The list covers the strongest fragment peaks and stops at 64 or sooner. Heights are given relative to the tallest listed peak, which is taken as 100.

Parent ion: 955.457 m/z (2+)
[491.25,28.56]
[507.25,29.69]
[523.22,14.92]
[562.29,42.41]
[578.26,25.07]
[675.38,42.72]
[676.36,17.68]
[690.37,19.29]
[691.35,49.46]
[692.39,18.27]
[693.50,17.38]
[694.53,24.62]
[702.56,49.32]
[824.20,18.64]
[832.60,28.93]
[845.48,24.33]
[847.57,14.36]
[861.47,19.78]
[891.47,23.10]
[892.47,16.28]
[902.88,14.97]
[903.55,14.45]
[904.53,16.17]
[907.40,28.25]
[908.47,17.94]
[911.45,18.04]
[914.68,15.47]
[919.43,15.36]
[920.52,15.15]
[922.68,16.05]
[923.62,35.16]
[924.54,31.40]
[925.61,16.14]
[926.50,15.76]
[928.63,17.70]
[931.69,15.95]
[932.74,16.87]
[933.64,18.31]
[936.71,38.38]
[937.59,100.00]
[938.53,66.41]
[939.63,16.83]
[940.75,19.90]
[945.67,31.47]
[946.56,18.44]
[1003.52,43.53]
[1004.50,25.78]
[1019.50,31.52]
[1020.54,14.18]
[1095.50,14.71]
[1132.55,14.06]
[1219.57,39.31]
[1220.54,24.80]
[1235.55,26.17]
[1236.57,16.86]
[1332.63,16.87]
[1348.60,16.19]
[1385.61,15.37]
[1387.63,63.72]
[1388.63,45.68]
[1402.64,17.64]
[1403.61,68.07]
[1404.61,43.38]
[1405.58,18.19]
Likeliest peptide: VFM[Oxidation]Q[Deamidated]PASEGTGIIAGGAMR
Estimated probability: 70%
Could also be: VFMQ[Deamidated]P[Oxidation]ASEGTGIIAGGAMR (prob. 25%)
Localization is not certain.
Peak labels, assuming the first:
m/z 491.25: y5
m/z 562.29: y6
m/z 675.38: y7
m/z 845.48: y9
m/z 1003.52: y11
m/z 1132.55: y12
m/z 1219.57: y13
m/z 1387.63: y15
m/z 694.53: y15^2
m/z 832.60: y17^2
m/z 523.22: b4
m/z 691.35: b6
m/z 907.40: b8
m/z 1235.55: b12
m/z 1348.60: b13
m/z 1402.64: b14-NH3
m/z 676.36: y7 13C
m/z 692.39: b6 13C
m/z 908.47: b8 13C
m/z 1004.50: y11 13C
m/z 1220.54: y13 13C
m/z 1236.57: b12 13C
m/z 1388.63: y15 13C

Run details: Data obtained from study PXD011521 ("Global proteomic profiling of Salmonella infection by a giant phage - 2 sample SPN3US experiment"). Cleavage enzyme: trypsin. Measured on LTQ Orbitrap Velos. The fragment scans are low resolution (about ±0.5 m/z).